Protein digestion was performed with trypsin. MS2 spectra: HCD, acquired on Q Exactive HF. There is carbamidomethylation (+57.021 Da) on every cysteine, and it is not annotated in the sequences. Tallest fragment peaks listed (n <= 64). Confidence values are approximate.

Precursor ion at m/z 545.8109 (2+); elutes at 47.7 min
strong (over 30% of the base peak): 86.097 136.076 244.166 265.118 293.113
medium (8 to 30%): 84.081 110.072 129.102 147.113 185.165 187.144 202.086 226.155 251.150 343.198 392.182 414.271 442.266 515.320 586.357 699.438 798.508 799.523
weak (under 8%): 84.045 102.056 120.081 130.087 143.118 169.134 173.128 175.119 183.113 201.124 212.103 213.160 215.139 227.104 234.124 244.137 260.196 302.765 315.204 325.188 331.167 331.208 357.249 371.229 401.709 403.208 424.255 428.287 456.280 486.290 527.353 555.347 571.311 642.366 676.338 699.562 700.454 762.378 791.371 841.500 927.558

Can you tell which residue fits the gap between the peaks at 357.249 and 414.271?
Here the gap is 57.022, a match for glycine (G) with its residue mass of 57.021.

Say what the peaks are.
y1 +K = 147.113, y2 +P = 244.166, y3 +I = 357.249, y4 +G = 414.271, y5 +T = 515.320, y6 +A = 586.357, y7 +I = 699.438, y8 +V = 798.508, y9 +E = 927.558, b2 +YE = 293.113, b3 +V = 392.182, y1-18 = 129.102, y1-17 = 130.087, y2-18 = 226.155, a2 = 265.118, internal VI-28 = 185.165, internal VI = 213.160, internal IATG = 343.198, imm. E-18 = 84.045, imm. K-17 = 84.081, imm. L/I = 86.097, imm. E = 102.056, imm. Y = 136.076

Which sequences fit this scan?
YEVIATGIPK (very strong)

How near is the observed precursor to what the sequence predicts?
The theoretical value, m/z 545.8108, yields a relative error of +0.2 ppm.